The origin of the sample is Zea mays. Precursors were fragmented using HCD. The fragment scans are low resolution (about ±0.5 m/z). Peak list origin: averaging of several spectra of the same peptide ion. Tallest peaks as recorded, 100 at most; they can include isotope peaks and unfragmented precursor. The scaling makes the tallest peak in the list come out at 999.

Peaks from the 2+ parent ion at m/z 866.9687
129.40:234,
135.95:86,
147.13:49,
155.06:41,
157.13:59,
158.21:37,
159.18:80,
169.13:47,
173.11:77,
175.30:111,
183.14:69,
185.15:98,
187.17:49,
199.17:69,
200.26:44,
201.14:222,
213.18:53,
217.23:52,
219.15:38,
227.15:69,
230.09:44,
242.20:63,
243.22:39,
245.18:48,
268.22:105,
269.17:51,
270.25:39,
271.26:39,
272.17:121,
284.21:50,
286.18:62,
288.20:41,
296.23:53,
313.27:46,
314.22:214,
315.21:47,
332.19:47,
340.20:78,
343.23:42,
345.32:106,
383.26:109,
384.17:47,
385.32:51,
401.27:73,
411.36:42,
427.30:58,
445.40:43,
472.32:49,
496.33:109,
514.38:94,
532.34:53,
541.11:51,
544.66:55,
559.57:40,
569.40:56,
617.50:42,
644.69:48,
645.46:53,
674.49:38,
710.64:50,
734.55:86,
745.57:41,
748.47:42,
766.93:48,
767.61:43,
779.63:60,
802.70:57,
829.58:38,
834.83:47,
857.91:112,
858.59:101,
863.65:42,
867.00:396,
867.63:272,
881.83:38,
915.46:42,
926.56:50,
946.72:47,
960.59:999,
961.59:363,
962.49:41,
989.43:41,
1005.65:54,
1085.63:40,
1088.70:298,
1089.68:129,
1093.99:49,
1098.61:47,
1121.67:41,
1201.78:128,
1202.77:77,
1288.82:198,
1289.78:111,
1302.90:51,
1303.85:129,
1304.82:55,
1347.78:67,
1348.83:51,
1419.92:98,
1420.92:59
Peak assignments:
mz,ion
175.30,y1 +R
288.20,y2 +L
345.32,y3 +G
734.55,y6 +LFE
863.65,y7 +E
960.59,y8 +P
1088.70,y9 +K
1201.78,y10 +L
1288.82,y11 +S
1419.92,y12 +M
201.14,b2 +EA
314.22,b3 +L
445.40,b4 +M
532.34,b5 +S
645.46,b6 +L
271.26,y2-NH3
183.14,b2-H2O
296.23,b3-H2O
427.30,b4-H2O
514.38,b5-H2O
173.11,a2
286.18,a3
617.50,a6
857.91,prec-H2O^2
961.59,y8 iso1
1089.68,y9 iso1
1202.77,y10 iso1
1289.78,y11 iso1
1420.92,y12 iso1
Assignment: EALMSLKPELFEGLR
ID confidence: 99%
Runners-up: n/a
Mods: none
Intensity explained: 46%
Backbone bonds with an ion: 11 of 14
Order not fixed by the main ion series: E1-A2, L10-E12